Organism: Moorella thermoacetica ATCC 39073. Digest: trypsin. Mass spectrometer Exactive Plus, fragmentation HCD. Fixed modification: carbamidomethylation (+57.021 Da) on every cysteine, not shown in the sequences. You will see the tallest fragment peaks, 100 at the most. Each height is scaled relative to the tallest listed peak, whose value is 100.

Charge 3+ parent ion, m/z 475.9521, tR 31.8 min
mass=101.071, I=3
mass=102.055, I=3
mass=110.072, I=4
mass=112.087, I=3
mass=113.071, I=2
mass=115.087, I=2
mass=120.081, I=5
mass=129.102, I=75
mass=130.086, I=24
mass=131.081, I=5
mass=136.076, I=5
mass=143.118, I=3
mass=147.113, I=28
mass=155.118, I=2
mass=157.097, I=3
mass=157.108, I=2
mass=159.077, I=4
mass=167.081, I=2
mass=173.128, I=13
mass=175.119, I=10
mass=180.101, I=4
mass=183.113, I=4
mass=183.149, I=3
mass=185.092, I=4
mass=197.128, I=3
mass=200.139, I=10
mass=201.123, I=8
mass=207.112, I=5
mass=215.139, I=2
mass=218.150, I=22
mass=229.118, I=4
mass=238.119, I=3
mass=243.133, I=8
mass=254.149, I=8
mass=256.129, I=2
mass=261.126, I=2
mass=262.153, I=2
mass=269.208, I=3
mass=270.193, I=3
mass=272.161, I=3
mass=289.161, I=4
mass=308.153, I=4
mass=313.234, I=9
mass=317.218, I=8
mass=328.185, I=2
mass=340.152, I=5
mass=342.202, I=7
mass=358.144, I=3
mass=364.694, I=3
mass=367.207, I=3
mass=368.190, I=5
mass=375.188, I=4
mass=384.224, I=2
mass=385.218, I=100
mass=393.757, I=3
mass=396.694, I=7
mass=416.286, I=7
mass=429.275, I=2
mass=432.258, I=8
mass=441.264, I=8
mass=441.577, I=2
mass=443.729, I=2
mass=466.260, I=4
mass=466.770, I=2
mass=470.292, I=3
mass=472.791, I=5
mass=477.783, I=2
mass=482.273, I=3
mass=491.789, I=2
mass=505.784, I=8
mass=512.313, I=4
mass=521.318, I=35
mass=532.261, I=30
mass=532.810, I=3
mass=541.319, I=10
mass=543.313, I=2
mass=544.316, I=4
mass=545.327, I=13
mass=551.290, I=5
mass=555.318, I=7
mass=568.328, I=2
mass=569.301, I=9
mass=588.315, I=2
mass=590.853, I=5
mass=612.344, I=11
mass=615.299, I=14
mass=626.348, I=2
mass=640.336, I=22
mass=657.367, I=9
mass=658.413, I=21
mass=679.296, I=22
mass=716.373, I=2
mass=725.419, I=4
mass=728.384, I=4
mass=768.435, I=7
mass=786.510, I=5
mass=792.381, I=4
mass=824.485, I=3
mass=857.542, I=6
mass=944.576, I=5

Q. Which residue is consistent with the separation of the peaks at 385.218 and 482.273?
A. The distance between the peaks is 97.055, which fits the residue mass of proline (P), 97.053.

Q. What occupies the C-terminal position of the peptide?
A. Lysine (K).

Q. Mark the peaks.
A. 102.06 immonium E, 112.09 immonium R-NH3, 129.10 y1-H2O+, 130.09 y1-NH3+, 131.08 internal SA-CO, 147.11 y1+, 157.10 internal PS-CO, 159.08 internal SA, 167.08 internal PS-H2O, 185.09 internal PS, 200.14 y2-H2O+, 201.12 y2-NH3+, 215.14 internal LE-CO, 218.15 y2+, 229.12 internal ID, 238.12 internal PSA-H2O, 243.13 internal LE, 256.13 internal PSA, 270.19 b2+, 317.22 y3+, 328.19 internal EVV, 342.20 internal LEV, 367.21 b3-H2O+, 368.19 b3-NH3+, 384.22 internal PSAK, 385.22 b3+, 393.76 y7++, 416.29 y4+, 429.28 y8++, 432.26 b8-H2O++, 441.26 b8++, 472.79 y9++, 482.27 b4+, 505.78 b9++, 512.31 y10-H2O++, 521.32 y10++, 545.33 y5+, 551.29 b5-H2O+, 555.32 b10++, 569.30 b5+, 612.34 a6+, 626.35 internal PSAKLE, 640.34 b6+, 658.41 y6+, 768.44 b7+, 786.51 y7+, 857.54 y8+, 944.58 y9+

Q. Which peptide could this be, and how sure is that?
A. RIDPSAKLEVVAK (0.99)

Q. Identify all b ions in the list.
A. b2, b3, b4, b5, b6, b7, b8, b9 and b10.

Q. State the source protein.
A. Pyruvate, phosphate dikinase (Moth_0607, Q2RKV2), residues 381 to 393 (not unique: other genes encoding it, 1).

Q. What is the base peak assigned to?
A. m/z 385.218, ion b3+, the first 3 residues (RID), charge 1+.